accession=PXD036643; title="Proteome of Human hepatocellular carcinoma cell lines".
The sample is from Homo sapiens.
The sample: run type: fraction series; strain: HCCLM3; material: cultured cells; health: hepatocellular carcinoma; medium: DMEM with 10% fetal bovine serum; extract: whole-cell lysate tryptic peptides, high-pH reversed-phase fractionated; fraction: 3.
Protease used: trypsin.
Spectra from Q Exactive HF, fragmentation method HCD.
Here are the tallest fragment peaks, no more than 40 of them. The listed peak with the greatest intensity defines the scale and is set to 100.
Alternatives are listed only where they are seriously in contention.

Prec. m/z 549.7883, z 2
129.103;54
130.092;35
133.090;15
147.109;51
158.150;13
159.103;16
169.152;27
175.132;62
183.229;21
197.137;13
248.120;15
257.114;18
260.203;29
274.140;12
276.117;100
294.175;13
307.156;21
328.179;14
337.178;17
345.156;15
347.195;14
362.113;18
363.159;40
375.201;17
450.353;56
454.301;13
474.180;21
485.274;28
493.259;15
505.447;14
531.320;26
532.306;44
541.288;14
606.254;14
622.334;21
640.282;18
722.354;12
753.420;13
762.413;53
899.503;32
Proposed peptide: AQHGVC[Carbamidomethyl]SVLK
Probability correct: 0.99
Theoretical neutral mass: 1097.5652 Da; Mass error: -2.8 ppm; Explained intensity: 29%; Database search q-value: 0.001; Taxon: Homo sapiens; Measured neutral mass: 1097.562 Da; Cleavage: one end was not made by the enzyme
Explained peaks: 129.103 y1-H2O; 130.092 y1-NH3; 147.109 y1; 260.203 y2; 337.178 b3; 493.259 b5; 541.288 precursor-NH3(2+); 762.413 y7; 899.503 y8